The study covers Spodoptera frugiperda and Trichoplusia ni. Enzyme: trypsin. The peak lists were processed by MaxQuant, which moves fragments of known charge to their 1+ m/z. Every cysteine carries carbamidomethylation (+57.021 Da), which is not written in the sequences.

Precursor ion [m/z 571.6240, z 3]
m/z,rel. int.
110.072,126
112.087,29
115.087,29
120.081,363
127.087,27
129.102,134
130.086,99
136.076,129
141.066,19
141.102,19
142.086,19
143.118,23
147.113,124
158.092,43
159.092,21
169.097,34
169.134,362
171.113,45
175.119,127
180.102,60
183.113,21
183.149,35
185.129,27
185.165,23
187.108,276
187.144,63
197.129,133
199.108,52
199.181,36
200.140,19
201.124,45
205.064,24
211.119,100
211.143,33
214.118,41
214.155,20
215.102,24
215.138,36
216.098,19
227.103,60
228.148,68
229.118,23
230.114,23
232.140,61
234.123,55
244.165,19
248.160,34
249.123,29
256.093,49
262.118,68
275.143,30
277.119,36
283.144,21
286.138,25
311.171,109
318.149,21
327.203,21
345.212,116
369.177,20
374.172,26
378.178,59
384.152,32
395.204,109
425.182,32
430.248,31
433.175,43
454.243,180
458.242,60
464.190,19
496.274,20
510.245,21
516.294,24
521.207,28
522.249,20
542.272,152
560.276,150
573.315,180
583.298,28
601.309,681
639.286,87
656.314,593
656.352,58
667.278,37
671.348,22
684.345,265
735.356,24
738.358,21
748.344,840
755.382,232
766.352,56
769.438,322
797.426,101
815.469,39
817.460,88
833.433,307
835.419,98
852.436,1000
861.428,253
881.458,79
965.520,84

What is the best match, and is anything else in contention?
- ARPEFM[+15.9949]LPVNFYGR (very high)

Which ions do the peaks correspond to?
mz,ion
852.436,y7
748.344,b6
601.309,b5
656.314,y5
120.081,imm(F)
169.134,internal-PV-CO
833.433,a7
684.345,b6-CH4SO
861.428,b7
755.382,y6
573.315,a5
454.243,b4
542.272,y4
197.129,internal-PV
136.076,imm(Y)
175.119,y1
395.204,y3
311.171,internal-PVN
797.426,b7-CH4SO
211.119,b2-NH3
639.286,y5-NH3
965.520,y8
262.118,internal-NF
228.148,b2
232.140,y2
227.103,internal-PE
458.242,internal-PVNF
378.178,y3-NH3
234.123,internal-NF-CO
199.108,internal-PE-CO
158.092,y1-NH3
214.118,internal-VN
277.119,internal-EF
183.149,internal-LP-CO
211.143,internal-LP
425.182,internal-NFY
249.123,internal-EF-CO
112.087,imm(R-NH3)
583.298,b5-H2O
521.207,internal-PEFM[+15.9949]
374.172,internal-PEF
738.358,y6-NH3

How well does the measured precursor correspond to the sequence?
Taking 571.6241 as the calculated m/z, the error equals -0.2 ppm.

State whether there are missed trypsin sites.
None.

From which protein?
Alpha-1,4 glucan phosphorylase (LOC118265182, A0A9R0EH32, Spodoptera frugiperda), residues 192 to 205; number of other genes with the same peptide: 2.

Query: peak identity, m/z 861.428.
The ion at m/z 861.428 is b7, corresponding to the first 7 residues (ARPEFML), charge 1+.